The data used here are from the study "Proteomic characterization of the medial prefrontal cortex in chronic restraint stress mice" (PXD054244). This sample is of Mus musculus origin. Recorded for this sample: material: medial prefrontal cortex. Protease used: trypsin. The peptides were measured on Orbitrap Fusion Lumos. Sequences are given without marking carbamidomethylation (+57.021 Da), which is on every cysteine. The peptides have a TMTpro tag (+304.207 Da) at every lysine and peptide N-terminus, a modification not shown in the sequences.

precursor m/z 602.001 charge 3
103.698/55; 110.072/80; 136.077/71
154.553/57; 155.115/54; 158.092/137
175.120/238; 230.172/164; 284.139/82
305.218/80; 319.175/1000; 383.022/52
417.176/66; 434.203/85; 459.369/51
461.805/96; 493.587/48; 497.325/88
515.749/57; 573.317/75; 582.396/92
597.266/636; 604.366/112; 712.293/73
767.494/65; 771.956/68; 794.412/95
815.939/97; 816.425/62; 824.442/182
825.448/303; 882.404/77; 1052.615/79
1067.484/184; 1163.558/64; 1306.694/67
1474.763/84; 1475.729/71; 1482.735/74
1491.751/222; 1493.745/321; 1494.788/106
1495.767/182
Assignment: KGQAVDYDGSR
P(correct): 99%
Chemical formula: C65[13C]14H128N18[15N]4O25
Bond coverage: 8 of 10
From protein: Protein disulfide-isomerase A4 (Pdia4, P08003)
Annotated peaks:
m/z 319.175: y3
m/z 597.266: y5
m/z 175.120: y1
m/z 1067.484: y10
m/z 158.092: y1-17
m/z 604.366: b6^2
m/z 461.805: b3^2
m/z 497.325: b4^2
m/z 434.203: y4
m/z 305.218: tag ion
m/z 882.404: y8
m/z 712.293: y6
m/z 136.077: Y immonium
m/z 417.176: y4-17